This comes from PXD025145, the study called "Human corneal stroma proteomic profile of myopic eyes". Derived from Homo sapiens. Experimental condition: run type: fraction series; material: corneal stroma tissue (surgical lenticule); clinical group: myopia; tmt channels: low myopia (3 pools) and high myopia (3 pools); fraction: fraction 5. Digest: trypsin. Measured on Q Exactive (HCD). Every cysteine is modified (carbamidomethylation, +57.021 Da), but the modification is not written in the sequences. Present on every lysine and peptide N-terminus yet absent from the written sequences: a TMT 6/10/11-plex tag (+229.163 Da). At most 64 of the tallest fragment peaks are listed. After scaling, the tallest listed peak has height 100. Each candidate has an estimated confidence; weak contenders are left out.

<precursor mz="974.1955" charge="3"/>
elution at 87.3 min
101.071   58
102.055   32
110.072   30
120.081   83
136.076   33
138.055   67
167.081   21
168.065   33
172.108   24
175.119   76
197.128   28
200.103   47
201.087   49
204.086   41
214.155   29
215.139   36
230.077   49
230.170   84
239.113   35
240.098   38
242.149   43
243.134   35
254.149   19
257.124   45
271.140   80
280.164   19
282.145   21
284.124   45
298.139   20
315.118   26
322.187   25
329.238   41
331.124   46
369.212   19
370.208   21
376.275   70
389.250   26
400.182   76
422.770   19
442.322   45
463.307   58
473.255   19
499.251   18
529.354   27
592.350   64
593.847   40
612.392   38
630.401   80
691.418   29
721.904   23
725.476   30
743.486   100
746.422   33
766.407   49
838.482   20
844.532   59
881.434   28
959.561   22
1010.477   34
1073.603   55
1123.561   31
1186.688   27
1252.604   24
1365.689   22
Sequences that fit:
1. VISTITN[Deamidated]NIQQIIEIEDTFETLR [95%]
2. VISTITNN[Deamidated]IQQIIEIEDTFETLR [5%]
Same sequence; the site is what is uncertain.
Calculated monoisotopic mass: 2919.5644 Da
Bonds covered: 17 of 22
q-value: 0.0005
Species: Homo sapiens
Labelled peaks for the first candidate: 101.071 (imm(Q)), 102.055 (imm(E)), 120.081 (imm(F)), 175.119 (y1), 230.170 (tag ion), 329.238 (b1), 331.124 (internal TN[Deamidated]N), 370.208 (internal IQQ), 389.250 (y3), 442.322 (b2), 529.354 (b3), 612.392 (b4-18), 630.401 (b4), 725.476 (b5-18), 743.486 (b5), 766.407 (y6), 844.532 (b6), 881.434 (y7), 959.561 (b7), 1010.477 (y8), 1073.603 (b8), 1123.561 (y9), 1186.688 (b9), 1252.604 (y10), 1365.689 (y11)